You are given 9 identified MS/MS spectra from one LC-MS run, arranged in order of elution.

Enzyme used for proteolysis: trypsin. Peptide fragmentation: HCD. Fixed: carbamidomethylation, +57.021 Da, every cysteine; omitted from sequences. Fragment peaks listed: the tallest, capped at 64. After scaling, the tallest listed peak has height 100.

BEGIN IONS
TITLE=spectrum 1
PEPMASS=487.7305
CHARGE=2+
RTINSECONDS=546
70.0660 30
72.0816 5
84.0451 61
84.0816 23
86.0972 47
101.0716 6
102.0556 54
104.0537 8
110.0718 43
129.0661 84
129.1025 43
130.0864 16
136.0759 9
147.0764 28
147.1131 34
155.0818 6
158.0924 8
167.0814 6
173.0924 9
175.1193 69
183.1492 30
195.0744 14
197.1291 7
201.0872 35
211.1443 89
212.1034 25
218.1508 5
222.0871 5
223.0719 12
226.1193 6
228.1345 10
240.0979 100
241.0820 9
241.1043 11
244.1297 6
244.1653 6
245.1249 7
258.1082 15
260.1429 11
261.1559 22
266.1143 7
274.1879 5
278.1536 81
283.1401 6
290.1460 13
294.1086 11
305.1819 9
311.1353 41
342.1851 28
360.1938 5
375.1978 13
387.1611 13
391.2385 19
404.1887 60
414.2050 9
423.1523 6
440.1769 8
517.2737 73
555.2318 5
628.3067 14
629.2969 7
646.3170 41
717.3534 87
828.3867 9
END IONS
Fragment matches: y(1) +R (175.1193); y(2) +D (290.1460); y(3) +N (404.1887); y(4) +I (517.2737); y(5) +E (646.3170); y(6) +A (717.3534); b(2) +EQ (258.1082); y(1)-NH3 (158.0924); y(3)-NH3 (387.1611); y(5)-H2O (628.3067); y(7)-NH3 (828.3867); y(7)-H2O^2 (414.2050); b(2)-H2O (240.0979); b(2)-NH3 (241.0820); b(3)-H2O (311.1353); b(4)-H2O (440.1769); a(1) (102.0556); internal AE-CO (173.0924); internal AE (201.0872); internal IN (228.1345); immonium E-H2O (84.0451); immonium L/I (86.0972); immonium Q (101.0716)
Ranking: {"EQAEINDR": "99%"}

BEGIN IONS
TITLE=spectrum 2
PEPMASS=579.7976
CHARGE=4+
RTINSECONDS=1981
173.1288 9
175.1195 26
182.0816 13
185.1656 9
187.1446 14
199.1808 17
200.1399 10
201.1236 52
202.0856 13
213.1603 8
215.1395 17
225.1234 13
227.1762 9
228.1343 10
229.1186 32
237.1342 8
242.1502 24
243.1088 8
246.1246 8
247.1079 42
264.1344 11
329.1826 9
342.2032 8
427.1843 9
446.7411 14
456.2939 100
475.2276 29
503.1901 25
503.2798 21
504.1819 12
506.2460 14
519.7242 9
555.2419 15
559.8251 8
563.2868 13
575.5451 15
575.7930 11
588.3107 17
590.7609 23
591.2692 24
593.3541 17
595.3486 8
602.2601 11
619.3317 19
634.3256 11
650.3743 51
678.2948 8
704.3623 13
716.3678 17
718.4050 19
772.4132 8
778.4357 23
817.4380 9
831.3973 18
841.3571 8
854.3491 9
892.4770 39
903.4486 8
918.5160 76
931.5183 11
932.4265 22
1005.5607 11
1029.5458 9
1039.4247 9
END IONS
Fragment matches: y(1) +R (175.1195); y(4) +PAI (456.2939); y(5) +H (593.3541); y(6) +G (650.3743); y(7) +Q (778.4357); y(8) +N (892.4770); y(8)^2 (446.7411); y(9) +L (1005.5607); y(9)^2 (503.2798); y(10)^2 +L (559.8251); y(11)^2 +A (595.3486); b(4)-H2O (503.1901); b(5)-H2O (602.2601); b(7)-NH3 (854.3491); b(7)-H2O^2 (427.1843); b(9)-NH3 (1039.4247); b(9)-H2O^2 (519.7242); b(10)-H2O^2 (555.2419); b(11)-H2O^2 (590.7609); a(2) (264.1344); parent-NH3^4 (575.5451); internal LL-CO (199.1808); internal LN-CO (200.1399); internal LL (227.1762); internal LN (228.1343); internal VH (237.1342); internal NQ (243.1088); parent-NH3^4 13C (575.7930)
Ranking: {"QYNDVHNQGAALLNQGHPAIR": "90%"}
Apparently also in the isolation window: LQSIVLTEEK [z=2] - b(2) (242.1502); b(3) (329.1826); y(4) (506.2460); y(5) (619.3317); y(6) (718.4050); y(8) (918.5160)

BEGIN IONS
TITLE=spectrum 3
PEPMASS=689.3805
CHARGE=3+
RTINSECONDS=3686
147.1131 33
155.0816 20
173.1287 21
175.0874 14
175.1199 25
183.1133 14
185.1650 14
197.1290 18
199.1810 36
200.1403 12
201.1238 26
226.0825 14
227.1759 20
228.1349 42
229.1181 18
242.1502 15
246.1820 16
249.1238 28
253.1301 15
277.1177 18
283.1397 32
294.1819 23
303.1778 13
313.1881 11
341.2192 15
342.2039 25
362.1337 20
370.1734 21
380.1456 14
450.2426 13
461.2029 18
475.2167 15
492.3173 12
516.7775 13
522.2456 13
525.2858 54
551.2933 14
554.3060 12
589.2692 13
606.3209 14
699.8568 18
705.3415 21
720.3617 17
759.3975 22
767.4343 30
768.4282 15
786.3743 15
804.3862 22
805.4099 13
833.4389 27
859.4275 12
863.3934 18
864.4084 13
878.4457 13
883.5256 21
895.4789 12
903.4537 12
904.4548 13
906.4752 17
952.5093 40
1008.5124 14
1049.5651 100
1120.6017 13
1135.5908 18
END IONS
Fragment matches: y(1) +K (147.1131); y(2) +V (246.1820); y(3)^2 +V (173.1287); y(4) +F (492.3173); y(7) +SST (767.4343); y(8) +Q (895.4789); y(9) +G (952.5093); y(10) +P (1049.5651); y(10)^2 (525.2858); y(11) +A (1120.6017); b(2) +IL (227.1759); b(3) +D (342.2039); b(5) +YT (606.3209); b(7) +VQ (833.4389); y(10)-NH3^2 (516.7775); a(2) (199.1810); internal PGQ (283.1397); internal QLA (313.1881); internal VQL (341.2192); internal DYT-H2O (362.1337); internal PGQS (370.1734); internal DYT (380.1456)
Ranking: {"ILDYTVQLAPGQSSTFVVK": "99%"}

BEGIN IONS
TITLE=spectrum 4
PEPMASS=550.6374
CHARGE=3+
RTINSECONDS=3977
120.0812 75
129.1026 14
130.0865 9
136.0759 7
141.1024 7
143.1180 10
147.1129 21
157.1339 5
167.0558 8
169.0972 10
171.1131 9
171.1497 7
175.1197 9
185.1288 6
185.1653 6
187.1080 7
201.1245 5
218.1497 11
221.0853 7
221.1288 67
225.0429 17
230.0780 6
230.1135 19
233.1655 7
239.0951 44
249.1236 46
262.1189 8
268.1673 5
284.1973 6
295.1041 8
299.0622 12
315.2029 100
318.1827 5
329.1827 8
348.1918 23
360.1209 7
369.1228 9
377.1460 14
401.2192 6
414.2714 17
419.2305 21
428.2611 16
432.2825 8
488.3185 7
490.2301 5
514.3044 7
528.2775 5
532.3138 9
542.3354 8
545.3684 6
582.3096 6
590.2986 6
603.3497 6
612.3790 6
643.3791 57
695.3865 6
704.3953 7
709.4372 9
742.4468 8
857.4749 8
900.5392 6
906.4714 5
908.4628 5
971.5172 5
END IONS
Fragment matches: y(1) +K (147.1129); y(2) +A (218.1497); y(3) +P (315.2029); y(4) +V (414.2714); y(5) +Q (542.3354); y(6) +T (643.3791); y(7) +V (742.4468); y(8) +D (857.4749); y(9) +N (971.5172); b(2) +TF (249.1236); b(3) +V (348.1918); b(4) +A (419.2305); b(5) +L (532.3138); y(1)-H2O (129.1026); y(1)-NH3 (130.0865); y(2)-NH3 (201.1245); b(4)-H2O (401.2192); b(5)-H2O (514.3044); a(2) (221.1288); internal PA-CO (141.1024); internal VA-CO (143.1180); internal AL-CO (157.1339); internal PA (169.0972); internal VA (171.1131); internal AL (185.1288); internal ND (230.0780); internal TQ (230.1135); internal FN (262.1189); internal VPA (268.1673); internal VAL (284.1973); internal FVA (318.1827); internal VTQ (329.1827); internal FND (377.1460); internal LFND (490.2301); immonium F (120.0812)
Ranking: {"TFVALFNDVTQVPAK": "99%"}

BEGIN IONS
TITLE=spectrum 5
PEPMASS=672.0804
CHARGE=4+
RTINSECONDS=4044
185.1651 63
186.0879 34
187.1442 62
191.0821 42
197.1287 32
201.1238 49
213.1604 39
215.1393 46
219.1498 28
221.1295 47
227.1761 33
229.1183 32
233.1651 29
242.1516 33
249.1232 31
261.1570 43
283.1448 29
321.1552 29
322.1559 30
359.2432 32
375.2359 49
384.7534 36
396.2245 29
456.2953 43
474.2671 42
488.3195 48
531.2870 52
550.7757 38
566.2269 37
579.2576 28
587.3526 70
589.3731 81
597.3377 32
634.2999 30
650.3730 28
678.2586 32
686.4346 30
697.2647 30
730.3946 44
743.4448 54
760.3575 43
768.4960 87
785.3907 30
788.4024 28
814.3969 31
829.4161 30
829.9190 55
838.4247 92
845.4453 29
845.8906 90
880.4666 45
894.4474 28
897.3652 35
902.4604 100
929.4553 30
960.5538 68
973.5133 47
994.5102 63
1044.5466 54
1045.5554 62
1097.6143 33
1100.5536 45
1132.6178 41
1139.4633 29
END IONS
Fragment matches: y(3) +ISR (375.2359); y(4) +L (488.3195); y(5) +T (589.3731); y(9) (960.5538); y(10) +H (1097.6143); y(13)^2 +TFN (730.3946); y(15)^2 +SE (838.4247); b(3) +GAG (186.0879); b(9) (897.3652); y(15)-H2O^2 (829.4161); y(15)-NH3^2 (829.9190); b(6)-H2O (579.2576)
Ranking: {"GAGYTFGQDISETFNHSNGLTLISR": "90%"}

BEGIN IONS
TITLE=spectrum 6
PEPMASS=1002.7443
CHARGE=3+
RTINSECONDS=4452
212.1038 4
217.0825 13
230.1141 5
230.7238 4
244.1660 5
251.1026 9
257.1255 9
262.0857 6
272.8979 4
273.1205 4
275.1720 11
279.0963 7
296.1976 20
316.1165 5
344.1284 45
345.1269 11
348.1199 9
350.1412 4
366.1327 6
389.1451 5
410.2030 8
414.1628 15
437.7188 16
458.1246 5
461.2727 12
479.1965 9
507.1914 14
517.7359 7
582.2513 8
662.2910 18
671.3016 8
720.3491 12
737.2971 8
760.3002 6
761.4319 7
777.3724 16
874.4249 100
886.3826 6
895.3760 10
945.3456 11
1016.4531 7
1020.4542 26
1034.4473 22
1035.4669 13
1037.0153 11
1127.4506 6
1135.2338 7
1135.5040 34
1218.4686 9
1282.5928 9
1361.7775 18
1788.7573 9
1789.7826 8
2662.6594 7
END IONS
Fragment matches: y(3) +AGK (275.1720); y(5) +SV (461.2727); y(8) +GSD (720.3491); y(9) +G (777.3724); y(10) +P (874.4249); y(10)^2 (437.7188); y(11) +C (1034.4473); y(11)^2 (517.7359); y(12) +T (1135.5040); y(13) +F (1282.5928); y(17) (1788.7573); b(2) +DY (279.0963); b(3) +S (366.1327); b(8) (945.3456); b(10) +CI (1218.4686); y(11)-H2O (1016.4531); y(17)-NH3^2 (886.3826); b(3)-H2O (348.1199); a(2) (251.1026); internal PGG (212.1038); internal TC (262.0857); internal PMD (344.1284); internal PGGSD (414.1628); internal PMDY (507.1914)
Ranking: {"DYSACSNFCIPMDYFTCPGGSDSVAGK": "90%"}

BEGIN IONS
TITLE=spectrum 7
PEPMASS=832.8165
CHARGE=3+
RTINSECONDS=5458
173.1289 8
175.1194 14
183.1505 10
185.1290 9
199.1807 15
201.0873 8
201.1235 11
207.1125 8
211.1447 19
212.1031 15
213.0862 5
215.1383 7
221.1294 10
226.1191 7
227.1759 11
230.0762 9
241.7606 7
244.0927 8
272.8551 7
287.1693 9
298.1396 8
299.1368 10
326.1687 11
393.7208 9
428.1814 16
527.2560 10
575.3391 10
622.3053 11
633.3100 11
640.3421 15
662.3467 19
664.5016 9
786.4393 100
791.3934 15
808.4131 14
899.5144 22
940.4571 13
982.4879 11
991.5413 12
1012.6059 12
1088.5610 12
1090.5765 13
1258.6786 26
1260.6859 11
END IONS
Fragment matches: y(5) (575.3391); y(7) +PN (786.4393); y(7)^2 (393.7208); y(8) +I (899.5144); y(9) +L (1012.6059); b(2) +LL (227.1759); b(6) (662.3467); b(7) +E (791.3934); b(10) +PLS (1088.5610); b(12) +IG (1258.6786); a(2) (199.1807); internal LS-CO (173.1289); internal PL-CO (183.1505); internal LS (201.1235); internal PL (211.1447); internal PN (212.1031); internal PNS (299.1368)
Ranking: {"LLSGYQEPLSIGLLLIPNSEVLK": "90%"}

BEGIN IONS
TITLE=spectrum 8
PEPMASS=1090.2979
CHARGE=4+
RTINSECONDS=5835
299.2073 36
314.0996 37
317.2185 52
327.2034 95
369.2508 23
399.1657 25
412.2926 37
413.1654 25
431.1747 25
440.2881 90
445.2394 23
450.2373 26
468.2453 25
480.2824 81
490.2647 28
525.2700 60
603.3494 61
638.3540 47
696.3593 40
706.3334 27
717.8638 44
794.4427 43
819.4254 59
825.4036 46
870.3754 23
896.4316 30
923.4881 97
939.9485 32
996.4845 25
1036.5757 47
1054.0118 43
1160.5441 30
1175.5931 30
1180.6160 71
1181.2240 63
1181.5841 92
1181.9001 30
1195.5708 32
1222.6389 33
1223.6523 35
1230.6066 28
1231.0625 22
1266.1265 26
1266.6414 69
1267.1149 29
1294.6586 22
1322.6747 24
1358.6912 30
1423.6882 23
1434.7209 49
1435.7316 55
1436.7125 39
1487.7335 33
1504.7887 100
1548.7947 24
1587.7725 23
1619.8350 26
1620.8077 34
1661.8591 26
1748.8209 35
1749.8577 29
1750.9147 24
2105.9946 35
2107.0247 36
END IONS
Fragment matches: y(3) +LGK (317.2185); y(4) +Y (480.2824); y(7) +NTV (794.4427); y(8) +E (923.4881); y(9) +I (1036.5757); y(10) +W (1222.6389); y(12) +PD (1434.7209); y(12)^2 (717.8638); y(13) +N (1548.7947); y(14) +I (1661.8591); y(21)^2 (1230.6066); y(22)^2 +A (1266.1265); y(23)^2 +I (1322.6747); b(4) (327.2034); b(5) +L (440.2881); b(6) +Y (603.3494); b(8) +SE (819.4254); y(3)-H2O (299.2073); a(5) (412.2926); internal AALL (369.2508); internal PDW (399.1657); internal PPTAT (468.2453); y(10) 13C (1223.6523); y(12) 13C (1435.7316)
Ranking: {"AAALLYSEPPTATVEEAIADFQAAHEINPDWIENTVYLGK": "90%"}

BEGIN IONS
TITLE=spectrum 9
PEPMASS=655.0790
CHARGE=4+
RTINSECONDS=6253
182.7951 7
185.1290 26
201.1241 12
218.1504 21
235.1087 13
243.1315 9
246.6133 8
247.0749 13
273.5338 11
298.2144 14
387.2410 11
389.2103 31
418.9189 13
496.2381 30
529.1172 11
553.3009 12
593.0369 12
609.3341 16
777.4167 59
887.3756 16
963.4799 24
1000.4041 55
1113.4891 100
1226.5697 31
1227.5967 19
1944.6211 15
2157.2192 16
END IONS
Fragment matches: y(2) +AK (218.1504); y(4) +YD (496.2381); y(7) +PAI (777.4167); y(7)^2 (389.2103); y(9) +DA (963.4799); b(9) (1000.4041); b(10) +L (1113.4891); b(11) +I (1226.5697); y(2)-NH3 (201.1241); internal LA (185.1290); internal MD (247.0749); internal ILA (298.2144)
Ranking: {"GELHGDFEDLILALMDAPAIYDAK": "90%"}